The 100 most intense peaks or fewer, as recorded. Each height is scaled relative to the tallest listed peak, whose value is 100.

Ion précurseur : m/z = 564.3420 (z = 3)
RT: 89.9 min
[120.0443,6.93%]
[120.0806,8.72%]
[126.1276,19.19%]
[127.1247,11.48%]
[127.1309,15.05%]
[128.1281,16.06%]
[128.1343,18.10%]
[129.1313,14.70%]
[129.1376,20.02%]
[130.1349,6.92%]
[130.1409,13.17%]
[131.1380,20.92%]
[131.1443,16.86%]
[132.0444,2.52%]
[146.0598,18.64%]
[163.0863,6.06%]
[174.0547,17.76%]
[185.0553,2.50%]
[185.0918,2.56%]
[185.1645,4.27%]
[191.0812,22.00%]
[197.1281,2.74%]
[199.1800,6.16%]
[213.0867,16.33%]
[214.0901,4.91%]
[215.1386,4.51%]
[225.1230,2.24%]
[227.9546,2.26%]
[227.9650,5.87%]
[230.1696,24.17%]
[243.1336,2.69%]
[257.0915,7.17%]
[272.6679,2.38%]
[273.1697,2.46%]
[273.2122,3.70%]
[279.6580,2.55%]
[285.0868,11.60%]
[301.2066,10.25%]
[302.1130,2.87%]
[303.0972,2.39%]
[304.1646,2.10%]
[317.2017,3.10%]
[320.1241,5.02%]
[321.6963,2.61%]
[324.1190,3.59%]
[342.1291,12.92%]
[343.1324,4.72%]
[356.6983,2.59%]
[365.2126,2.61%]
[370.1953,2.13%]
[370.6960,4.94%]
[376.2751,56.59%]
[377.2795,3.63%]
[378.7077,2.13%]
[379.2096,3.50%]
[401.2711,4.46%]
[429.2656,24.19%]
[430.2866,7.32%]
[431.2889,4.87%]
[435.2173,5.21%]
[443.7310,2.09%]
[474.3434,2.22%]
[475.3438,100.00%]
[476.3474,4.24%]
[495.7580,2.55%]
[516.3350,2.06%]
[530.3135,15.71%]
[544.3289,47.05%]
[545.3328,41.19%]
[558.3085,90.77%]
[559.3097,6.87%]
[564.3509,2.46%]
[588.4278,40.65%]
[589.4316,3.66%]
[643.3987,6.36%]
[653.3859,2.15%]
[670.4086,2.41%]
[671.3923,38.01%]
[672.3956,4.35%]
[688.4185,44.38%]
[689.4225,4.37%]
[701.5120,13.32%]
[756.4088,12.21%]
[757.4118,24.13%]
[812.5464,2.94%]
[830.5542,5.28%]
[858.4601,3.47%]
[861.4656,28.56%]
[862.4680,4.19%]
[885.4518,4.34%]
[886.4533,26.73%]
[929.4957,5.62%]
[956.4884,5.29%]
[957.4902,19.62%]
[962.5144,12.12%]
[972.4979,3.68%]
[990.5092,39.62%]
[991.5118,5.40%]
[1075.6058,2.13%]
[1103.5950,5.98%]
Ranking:
- [+229.1629]-AQELW[+3.9949]ELIVK[+229.1629] 0.90
Modified residues: a TMT 6/10/11-plex tag on the N-terminus, oxidation to kynurenine on W5 and a TMT 6/10/11-plex tag on K10
Theoretical neutral mass: 1690.0071 Da
Share of listed intensity explained: 61%
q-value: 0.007
Stretches of unproven order: none
Matched peaks: tag reporter (126.1276) | tag reporter (127.1247) | tag reporter (127.1309) | tag reporter (128.1281) | tag reporter (128.1343) | tag reporter (129.1313) | tag reporter (129.1376) | tag reporter (130.1349) | tag reporter (130.1409) | tag reporter (131.1380) | tag reporter (131.1443) | int EL-CO (215.1386) | int EL-H2O (225.1230) | tag ion (230.1696) | int EL (243.1336) | a1 (273.2122) | b1 (301.2066) | int W[+3.9949]E-H2O (302.1130) | int LW[+3.9949] (304.1646) | int W[+3.9949]E (320.1241) | y1 (376.2751) | y1 iso1 (377.2795) | a2 (401.2711) | b2 (429.2656) | y2 (475.3438) | y2 iso1 (476.3474) | a3 (530.3135) | b3 (558.3085) | b3 iso1 (559.3097) | y3 (588.4278) | y3 iso1 (589.4316) | a4 (643.3987) | b4-H2O (653.3859) | b4 (671.3923) | b4 iso1 (672.3956) | y4 (701.5120) | y5-H2O (812.5464) | y5 (830.5542) | b5 (861.4656) | b5 iso1 (862.4680) | a6 (962.5144) | b6-H2O (972.4979) | b6 (990.5092) | b6 iso1 (991.5118) | b7 (1103.5950)

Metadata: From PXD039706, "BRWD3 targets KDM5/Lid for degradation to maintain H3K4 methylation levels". The sample was obtained from Drosophila melanogaster. Conditions of this sample: material: embryos; time: 18-24 h after egg laying; extract: anti-HA immunoprecipitation; mixed conditions: BRWD3-HA IP and Oregon-R control IP, 3 replicates each. The digesting enzyme was trypsin. MS2 spectra: HCD, acquired on Orbitrap Fusion.